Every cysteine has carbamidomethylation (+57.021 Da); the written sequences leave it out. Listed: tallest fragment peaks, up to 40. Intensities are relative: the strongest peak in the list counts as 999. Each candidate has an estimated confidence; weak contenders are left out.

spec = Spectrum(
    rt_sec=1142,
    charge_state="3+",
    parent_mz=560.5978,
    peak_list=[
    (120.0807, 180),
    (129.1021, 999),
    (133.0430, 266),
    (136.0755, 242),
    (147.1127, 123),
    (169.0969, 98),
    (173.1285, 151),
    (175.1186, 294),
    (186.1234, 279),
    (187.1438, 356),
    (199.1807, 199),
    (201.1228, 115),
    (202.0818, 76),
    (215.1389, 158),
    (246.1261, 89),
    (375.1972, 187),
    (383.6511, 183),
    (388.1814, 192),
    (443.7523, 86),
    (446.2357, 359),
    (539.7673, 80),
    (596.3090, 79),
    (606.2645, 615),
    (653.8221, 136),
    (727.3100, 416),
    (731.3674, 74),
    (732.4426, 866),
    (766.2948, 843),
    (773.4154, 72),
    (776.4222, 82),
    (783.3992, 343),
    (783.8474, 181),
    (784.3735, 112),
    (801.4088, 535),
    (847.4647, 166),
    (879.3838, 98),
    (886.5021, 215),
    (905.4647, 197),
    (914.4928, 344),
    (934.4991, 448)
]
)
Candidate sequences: {"LIDRDTSICCAAER": "very high, 99%"}
Modified residues: only the fixed ones
Formula: C66H114N22O25S2
Precursor error: -3.0 ppm
Intensity explained: 51%
Bonds covered: 8 of 13
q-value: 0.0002
Precursor neutral mass: 1678.772 Da
Order not fixed by the main ion series: D3-S7, A12-E13
What each peak is: [(175.12, "y1"), (375.20, "y3"), (446.24, "y4"), (606.26, "y5"), (766.29, "y6"), (383.65, "y6^2+"), (879.38, "y7"), (727.31, "y12^2+"), (783.85, "y13^2+"), (801.41, "b7"), (914.49, "b8"), (783.40, "b7-18"), (199.18, "a2"), (773.42, "a7"), (886.50, "a8"), (173.13, "internal SI-28"), (201.12, "internal SI"), (133.04, "imm C(cam)")]
Another precursor seems to contribute: GKSDPYAIIR [z=2] - b2 186.12, b4 388.18, y6 732.44, y7 847.46, y8 934.50

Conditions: Protein digestion was performed with trypsin. Tandem mass spectra were obtained by HCD.